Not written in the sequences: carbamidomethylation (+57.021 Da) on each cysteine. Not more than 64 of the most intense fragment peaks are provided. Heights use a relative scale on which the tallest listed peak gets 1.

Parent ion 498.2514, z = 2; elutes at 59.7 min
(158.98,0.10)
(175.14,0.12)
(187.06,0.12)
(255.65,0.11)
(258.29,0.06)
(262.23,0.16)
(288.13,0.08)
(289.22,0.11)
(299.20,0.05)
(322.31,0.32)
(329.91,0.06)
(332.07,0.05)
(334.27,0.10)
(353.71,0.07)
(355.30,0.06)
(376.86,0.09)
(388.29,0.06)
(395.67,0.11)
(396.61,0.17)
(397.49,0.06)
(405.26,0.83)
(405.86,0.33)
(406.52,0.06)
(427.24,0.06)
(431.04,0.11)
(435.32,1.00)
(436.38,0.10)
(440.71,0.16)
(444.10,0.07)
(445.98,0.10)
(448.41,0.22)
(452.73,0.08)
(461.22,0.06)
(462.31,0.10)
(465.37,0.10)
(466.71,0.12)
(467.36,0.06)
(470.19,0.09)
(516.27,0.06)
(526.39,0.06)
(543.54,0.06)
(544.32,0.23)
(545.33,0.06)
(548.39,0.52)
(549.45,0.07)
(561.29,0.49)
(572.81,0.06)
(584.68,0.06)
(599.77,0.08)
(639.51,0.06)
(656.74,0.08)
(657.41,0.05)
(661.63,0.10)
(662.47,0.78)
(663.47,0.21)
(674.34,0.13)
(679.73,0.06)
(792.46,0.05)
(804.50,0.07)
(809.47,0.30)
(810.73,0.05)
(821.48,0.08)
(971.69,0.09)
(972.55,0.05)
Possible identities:
1. DAFNLLM(ox)R, 99%
Elemental formula: C43H70N12O13S | Theoretical neutral mass: 994.4906 Da | Share of listed intensity explained: 61% | Bond coverage: 7 of 7 | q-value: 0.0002
Fragment ions: 158.98 a2 | 175.14 y1 | 187.06 b2 | 322.31 y2 | 334.27 b3 | 405.26 y6²⁺ | 435.32 y3 | 436.38 y3 13C | 440.71 y7²⁺ | 544.32 b5-NH3 | 545.33 b5-NH3 13C | 548.39 y4 | 549.45 y4 13C | 561.29 b5 | 657.41 b6-NH3 | 662.47 y5 | 663.47 y5 13C | 674.34 b6 | 792.46 y6-NH3 | 804.50 b7-NH3 | 809.47 y6 | 821.48 b7

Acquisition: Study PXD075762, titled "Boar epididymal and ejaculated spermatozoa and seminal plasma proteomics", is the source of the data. organism=Sus scrofa domesticus. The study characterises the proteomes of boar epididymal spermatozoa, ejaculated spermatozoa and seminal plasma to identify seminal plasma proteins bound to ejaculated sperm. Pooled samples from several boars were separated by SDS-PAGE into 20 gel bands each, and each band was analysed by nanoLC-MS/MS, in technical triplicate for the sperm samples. Sample conditions: strain: Pietrain; material: ejaculated spermatozoa; health: mature fertile; fraction: gel band 3; extract: SDS extraction, SDS-PAGE in-gel tryptic digest. Proteolysis was carried out with trypsin. Which instrument and fragmentation? LTQ Orbitrap Velos and CID. MS2 resolution: low (0.5 m/z tolerance).